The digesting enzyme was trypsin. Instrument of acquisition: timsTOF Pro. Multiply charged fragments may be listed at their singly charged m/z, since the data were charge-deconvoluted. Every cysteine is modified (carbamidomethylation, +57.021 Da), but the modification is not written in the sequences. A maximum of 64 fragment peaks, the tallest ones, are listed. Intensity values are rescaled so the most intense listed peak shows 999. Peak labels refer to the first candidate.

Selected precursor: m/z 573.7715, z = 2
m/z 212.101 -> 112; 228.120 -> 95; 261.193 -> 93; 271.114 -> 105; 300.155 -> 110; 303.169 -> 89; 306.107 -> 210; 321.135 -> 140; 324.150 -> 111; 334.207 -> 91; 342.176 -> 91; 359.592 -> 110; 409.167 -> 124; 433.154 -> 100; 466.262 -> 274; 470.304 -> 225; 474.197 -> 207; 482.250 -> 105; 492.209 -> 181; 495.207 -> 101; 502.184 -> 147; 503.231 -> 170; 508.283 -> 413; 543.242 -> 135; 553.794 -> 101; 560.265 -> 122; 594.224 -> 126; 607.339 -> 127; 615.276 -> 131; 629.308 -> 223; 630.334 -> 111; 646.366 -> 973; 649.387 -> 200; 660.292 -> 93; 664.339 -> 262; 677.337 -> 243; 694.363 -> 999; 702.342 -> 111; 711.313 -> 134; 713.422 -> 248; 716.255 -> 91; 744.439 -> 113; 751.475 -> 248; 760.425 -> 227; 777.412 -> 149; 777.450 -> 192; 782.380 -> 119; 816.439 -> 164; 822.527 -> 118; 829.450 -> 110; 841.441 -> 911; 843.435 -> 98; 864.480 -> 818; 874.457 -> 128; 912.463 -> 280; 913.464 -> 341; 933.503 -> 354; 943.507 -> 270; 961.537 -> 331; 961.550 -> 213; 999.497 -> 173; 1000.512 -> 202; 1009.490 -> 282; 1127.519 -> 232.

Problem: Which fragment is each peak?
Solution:
b3 306.107
y4 508.283
y5-NH3 677.337
y5 694.363
y6 841.441
y7 912.463
y8 999.497

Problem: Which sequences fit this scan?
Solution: M(ox)SAFWYAVR, 99%

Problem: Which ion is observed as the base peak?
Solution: The signal at m/z 694.363 corresponds to y5, namely the last 5 residues (WYAVR), charge 1+.

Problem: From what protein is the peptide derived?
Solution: Maltose/maltodextrin-binding periplasmic protein (malE, P0AEX9, Escherichia coli), residues 362 to 370.

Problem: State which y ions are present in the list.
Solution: y4, y5, y6, y7 and y8.